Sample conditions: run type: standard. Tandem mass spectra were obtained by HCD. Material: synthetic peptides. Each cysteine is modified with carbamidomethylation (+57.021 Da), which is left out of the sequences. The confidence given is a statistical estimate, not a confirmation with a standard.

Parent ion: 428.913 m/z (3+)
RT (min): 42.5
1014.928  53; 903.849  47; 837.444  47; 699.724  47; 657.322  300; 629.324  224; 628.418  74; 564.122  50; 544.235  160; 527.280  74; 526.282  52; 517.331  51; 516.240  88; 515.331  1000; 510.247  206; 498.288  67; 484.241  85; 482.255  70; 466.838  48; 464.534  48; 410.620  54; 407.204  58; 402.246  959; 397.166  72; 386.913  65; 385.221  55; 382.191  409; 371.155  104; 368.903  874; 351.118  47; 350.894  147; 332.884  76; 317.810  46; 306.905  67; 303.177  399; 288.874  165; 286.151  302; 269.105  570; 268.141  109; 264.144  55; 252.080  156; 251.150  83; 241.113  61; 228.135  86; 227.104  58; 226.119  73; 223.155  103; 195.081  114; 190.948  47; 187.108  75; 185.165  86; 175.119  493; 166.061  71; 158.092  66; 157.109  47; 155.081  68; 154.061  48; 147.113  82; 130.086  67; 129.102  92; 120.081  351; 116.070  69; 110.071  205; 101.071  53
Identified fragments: 101.071 = immonium Q | 110.071 = immonium H | 120.081 = immonium F | 157.109 = y1-H2O | 158.092 = y1-NH3 | 175.119 = y1 | 223.155 = int HI-CO | 228.135 = int VQ | 241.113 = a2 | 251.150 = int HI | 269.105 = b2 | 286.151 = y2-NH3 | 303.177 = y2 | 382.191 = b3 | 385.221 = y3-NH3 | 402.246 = y3 | 482.255 = a5 | 510.247 = b5 | 515.331 = y4 | 628.418 = y5 | 629.324 = a6 | 657.322 = b6
Peptide call: MHIAGFILVQR
Posterior probability: 0.99
Could also be: nothing close
Modified residues: none; Explained intensity: 61%; Cleavages seen: 8 of 10; Measured neutral mass: 1283.717 Da